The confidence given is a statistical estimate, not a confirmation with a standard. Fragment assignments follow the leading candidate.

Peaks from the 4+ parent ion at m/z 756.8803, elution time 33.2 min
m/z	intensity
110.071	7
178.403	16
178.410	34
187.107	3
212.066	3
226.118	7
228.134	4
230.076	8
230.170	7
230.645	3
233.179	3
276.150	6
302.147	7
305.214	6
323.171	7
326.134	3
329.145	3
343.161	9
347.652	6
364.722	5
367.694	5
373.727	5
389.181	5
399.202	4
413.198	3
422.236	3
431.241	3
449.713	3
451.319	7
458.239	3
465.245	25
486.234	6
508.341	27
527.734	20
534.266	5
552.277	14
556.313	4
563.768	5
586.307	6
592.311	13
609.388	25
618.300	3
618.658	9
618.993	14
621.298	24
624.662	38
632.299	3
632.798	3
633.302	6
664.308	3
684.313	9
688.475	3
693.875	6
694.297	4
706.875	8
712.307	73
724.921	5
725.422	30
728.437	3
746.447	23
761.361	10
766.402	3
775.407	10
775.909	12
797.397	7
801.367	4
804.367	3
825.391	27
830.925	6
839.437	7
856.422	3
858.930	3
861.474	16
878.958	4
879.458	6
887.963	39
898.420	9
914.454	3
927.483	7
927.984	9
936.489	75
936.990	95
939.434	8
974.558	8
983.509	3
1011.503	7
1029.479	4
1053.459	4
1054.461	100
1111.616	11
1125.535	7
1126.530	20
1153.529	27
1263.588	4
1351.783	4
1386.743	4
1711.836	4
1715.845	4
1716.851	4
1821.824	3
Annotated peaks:
- y1 +K(tmtpro), 451.319
- y2 +G, 508.341
- y3 +T, 609.388
- y4 +H, 746.447
- y4++, 373.727
- y5 +D, 861.474
- y5++, 431.241
- y6 +L, 974.558
- y7 +H, 1111.616
- y7++, 556.313
- y9 +FQ, 1386.743
- y9++, 693.875
- y10++ +Y, 775.407
- y11++ +Q, 839.437
- y12++ +P, 887.963
- y12+++, 592.311
- y13++ +P, 936.489
- y13+++, 624.662
- b1 +(tmtpro)-C(cam), 465.245
- b2 +S, 552.277
- b3 +C(cam), 712.307
- b4 +I, 825.391
- b5 +N, 939.434
- b6 +D, 1054.461
- b7 +V, 1153.529
- y4-H2O, 728.437
- y4-H2O++, 364.722
- y5-H2O++, 422.236
- y10-H2O++, 766.402
- y11-NH3++, 830.925
- y12-H2O++, 878.958
- y13-H2O++, 927.483
- y13-NH3++, 927.984
- b2-H2O, 534.266
- b3-H2O, 694.297
- a3, 684.313
- a4, 797.397
- a7, 1125.535
- internal-PQ, 226.118
- internal-IN, 228.134
- internal-ND, 230.076
- internal-PPQ, 323.171
- internal-NDV, 329.145
- internal-IND, 343.161
- internal-PQY, 389.181
- internal-PPQY, 486.234
- internal-PPQYF, 633.302
- internal-PQYFQ, 664.308
- internal-PPQYFQ, 761.361
- internal-PQYFQH, 801.367
- imm. H, 110.071
- intact tag, 305.214
- y10++ isotope, 775.909
- y12-H2O++ isotope, 879.458
- y13++ isotope, 936.990
Best match: (tmtpro)-C(cam)SC(cam)INDVPPQYFQHLDHTGK(tmtpro)
Estimated confidence: 0.99
Lower-ranked matches: none in contention
Mods: a TMTpro tag on the N-terminus, carbamidomethylation on C1, carbamidomethylation on C3 and a TMTpro tag on K20; Chemical formula: C120[13C]14H204N32[15N]4O39S2; Error: +1.4 ppm; Share of listed intensity explained: 73%; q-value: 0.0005; Organism: Homo sapiens; Measured neutral mass: 3023.492 Da; Cleavage: one end was not made by the enzyme

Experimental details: The sample comes from Homo sapiens. Peptides were produced with trypsin as the protease. Fragmentation was carried out by HCD, with Orbitrap Fusion Lumos as the instrument.